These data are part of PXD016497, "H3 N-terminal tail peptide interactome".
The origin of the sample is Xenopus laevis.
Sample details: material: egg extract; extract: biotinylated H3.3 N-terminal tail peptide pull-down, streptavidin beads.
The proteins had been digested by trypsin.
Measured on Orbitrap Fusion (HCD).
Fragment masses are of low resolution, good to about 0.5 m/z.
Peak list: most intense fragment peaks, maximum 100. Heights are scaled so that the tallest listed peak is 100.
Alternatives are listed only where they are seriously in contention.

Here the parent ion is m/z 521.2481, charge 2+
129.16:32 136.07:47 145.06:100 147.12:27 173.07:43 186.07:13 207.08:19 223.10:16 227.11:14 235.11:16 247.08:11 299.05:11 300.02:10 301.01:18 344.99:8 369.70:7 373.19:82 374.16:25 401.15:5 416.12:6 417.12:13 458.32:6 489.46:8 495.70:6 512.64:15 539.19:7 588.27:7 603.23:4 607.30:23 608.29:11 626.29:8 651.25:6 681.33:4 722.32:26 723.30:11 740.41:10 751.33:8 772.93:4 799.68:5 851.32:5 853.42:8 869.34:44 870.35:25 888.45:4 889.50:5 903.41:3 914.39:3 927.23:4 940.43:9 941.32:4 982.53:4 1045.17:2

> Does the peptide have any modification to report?
No, none.

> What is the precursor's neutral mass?
1040.482 Da, i.e. (m/z − 1.00728) × 2.

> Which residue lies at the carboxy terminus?
K, that is, lysine.

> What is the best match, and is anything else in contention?
1. TAFDSFPEK [0.99]

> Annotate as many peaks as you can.
145.06 [a2], 373.19 [y3], 869.34 [y7], 173.07 [b2], 129.16 [y1-H2O], 147.12 [y1], 722.32 [y6], 374.16 [y3 isotope], 870.35 [y7 isotope], 607.30 [y5], 417.12 [b4-H2O], 608.29 [y5 isotope], 723.30 [y6 isotope], 940.43 [y8], 651.25 [b6-H2O], 851.32 [y7-H2O], 941.32 [y8 isotope]

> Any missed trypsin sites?
Missed sites: 0.

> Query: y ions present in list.
y1, y3, y5, y6, y7 and y8.

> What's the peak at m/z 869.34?
Assignment for m/z 869.34: y7, i.e. the last 7 residues (FDSFPEK), charge 1+.